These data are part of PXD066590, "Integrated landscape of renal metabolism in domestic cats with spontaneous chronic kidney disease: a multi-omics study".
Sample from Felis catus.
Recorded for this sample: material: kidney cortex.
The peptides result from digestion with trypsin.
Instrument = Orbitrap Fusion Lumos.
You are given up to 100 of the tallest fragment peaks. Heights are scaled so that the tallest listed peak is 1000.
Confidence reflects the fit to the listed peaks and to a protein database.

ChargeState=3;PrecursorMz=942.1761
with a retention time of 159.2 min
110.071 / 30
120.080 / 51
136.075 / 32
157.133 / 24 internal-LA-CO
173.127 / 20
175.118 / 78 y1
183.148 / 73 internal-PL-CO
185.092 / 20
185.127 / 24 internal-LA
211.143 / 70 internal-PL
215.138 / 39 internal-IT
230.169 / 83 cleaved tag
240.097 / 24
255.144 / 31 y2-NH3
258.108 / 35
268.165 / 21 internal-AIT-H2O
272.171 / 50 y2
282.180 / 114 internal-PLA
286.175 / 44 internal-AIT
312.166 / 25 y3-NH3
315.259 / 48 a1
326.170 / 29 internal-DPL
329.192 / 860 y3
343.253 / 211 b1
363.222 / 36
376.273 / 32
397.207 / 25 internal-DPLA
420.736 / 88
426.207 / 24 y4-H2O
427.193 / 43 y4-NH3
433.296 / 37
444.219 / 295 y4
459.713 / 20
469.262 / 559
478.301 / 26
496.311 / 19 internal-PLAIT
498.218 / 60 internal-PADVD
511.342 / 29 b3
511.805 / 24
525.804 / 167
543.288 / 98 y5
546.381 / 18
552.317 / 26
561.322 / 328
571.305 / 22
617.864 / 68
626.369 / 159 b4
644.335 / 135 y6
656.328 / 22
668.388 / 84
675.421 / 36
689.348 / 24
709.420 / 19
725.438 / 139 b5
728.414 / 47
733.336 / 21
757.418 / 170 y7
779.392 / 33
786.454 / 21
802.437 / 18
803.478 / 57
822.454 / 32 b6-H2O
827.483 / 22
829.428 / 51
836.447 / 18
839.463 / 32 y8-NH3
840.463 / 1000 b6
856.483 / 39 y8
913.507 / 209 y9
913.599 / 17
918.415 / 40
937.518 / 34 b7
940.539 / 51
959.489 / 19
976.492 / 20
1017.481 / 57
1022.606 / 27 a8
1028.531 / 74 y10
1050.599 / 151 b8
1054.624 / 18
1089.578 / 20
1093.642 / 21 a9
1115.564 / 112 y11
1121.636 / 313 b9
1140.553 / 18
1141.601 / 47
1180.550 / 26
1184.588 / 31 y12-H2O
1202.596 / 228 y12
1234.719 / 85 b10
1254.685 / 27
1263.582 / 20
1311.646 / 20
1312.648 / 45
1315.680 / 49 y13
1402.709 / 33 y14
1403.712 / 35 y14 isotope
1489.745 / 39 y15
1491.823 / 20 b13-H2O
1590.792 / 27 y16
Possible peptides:
- (tmt)-IPADVDPLAITSSLSSDGVLTVN(deam)GPR 99%
Modifications: a TMT 6/10/11-plex tag on the N-terminus and deamidation on N23
Elemental formula: C120[13C]4H207N30[15N]O43
Calculated mass: 2823.5069 Da
Precursor error: -0.1 ppm
Protein: Alpha-crystallin B chain (CRYAB, A0ABI7Z4K2)
Protein positions: 167-192
Species: Felis catus
Measured neutral mass: 2823.506 Da